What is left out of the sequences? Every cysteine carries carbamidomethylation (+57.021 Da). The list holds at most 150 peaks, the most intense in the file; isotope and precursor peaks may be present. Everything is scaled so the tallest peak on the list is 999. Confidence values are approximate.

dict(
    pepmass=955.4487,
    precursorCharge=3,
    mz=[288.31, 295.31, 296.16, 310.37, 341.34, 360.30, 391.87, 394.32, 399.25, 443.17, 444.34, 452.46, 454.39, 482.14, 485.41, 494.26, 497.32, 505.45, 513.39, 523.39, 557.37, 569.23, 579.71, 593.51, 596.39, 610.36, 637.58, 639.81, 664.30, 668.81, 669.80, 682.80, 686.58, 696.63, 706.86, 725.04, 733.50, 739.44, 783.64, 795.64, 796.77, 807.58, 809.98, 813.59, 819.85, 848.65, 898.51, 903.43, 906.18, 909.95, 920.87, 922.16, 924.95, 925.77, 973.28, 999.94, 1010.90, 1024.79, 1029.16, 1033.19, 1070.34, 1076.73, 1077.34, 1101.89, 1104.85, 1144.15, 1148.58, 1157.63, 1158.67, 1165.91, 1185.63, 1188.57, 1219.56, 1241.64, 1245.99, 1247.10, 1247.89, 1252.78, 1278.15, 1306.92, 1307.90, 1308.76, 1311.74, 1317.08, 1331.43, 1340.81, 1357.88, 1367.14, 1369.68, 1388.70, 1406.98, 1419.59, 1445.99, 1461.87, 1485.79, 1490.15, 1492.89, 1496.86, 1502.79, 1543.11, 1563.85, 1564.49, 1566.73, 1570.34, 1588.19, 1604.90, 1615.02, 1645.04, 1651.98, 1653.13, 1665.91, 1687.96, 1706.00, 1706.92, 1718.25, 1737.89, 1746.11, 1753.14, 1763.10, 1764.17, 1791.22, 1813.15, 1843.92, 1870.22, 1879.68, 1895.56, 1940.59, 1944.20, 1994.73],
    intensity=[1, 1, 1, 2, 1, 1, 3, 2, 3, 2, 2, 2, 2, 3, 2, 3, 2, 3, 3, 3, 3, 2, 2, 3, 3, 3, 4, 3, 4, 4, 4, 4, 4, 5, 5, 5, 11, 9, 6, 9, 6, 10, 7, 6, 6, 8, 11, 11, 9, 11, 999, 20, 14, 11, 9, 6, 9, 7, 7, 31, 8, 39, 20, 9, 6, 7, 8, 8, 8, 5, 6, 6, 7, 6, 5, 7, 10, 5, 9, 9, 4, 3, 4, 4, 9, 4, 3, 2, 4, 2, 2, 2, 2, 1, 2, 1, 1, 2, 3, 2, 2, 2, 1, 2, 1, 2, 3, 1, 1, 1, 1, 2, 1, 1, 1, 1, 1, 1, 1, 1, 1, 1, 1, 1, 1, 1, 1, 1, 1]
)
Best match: no reliable match
Precursor neutral mass: 2863.324 Da

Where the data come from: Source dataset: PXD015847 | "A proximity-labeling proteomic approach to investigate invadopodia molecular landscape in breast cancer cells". The sample is from Homo sapiens. The sample: strain: MDA-MB-231; material: cells; extract: avidin pulldown of biotinylated proteins. The digesting enzyme was trypsin. For these measurements the instrument was LTQ Orbitrap Velos. Fragments were measured at unit resolution, so match them within 0.5 m/z.